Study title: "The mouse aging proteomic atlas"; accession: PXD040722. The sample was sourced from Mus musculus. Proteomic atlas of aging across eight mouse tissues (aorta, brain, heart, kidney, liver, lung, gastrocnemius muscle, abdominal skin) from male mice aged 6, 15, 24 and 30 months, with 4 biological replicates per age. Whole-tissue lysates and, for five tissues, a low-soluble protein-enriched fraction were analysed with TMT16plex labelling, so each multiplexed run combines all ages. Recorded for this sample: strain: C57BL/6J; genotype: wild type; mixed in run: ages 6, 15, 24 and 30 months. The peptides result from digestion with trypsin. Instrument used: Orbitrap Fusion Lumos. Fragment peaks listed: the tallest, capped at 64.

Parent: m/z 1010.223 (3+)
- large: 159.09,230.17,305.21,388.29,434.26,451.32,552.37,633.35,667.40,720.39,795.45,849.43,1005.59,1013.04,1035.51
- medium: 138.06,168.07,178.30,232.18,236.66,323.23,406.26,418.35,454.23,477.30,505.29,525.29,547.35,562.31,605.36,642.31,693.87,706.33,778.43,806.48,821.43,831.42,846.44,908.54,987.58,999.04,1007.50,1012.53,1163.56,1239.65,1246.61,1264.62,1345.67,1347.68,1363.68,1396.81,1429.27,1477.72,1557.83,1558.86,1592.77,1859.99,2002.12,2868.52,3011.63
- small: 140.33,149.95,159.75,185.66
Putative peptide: (tmtpro)-EAGASEWQTVNNK(tmtpro)PIQDTK(tmtpro)
ID confidence: almost certain, 99%
Molecular formula: C114[13C]21H217N29[15N]6O42
Share of listed intensity explained: 68%
Cleavages seen: 17 of 18
Species: Mus musculus
Neutral mass: 3027.647 Da
Residues whose order the peaks leave open: N12-K13
Marked peaks: imm W (159.09), cleaved tag (305.21), a1 (406.26), b1 (434.26), y1 (451.32), int. PIQD (454.23), a2 (477.30), b2 (505.29), y2 (552.37), b3 (562.31), a4 (605.36), b4 (633.35), y3 (667.40), b5 (720.39), y4-NH3 (778.43), y4 (795.45), a6 (821.43), b6-H2O (831.42), b6 (849.43), y5 (908.54), y6-H2O (987.58), y6 (1005.59), b13 2+ (1012.53), b13 2+ M+1 (1013.04), b7 (1035.51), b8 (1163.56), b9-H2O (1246.61), b9 (1264.62), b10-H2O (1345.67), b10 (1363.68), b11 (1477.72)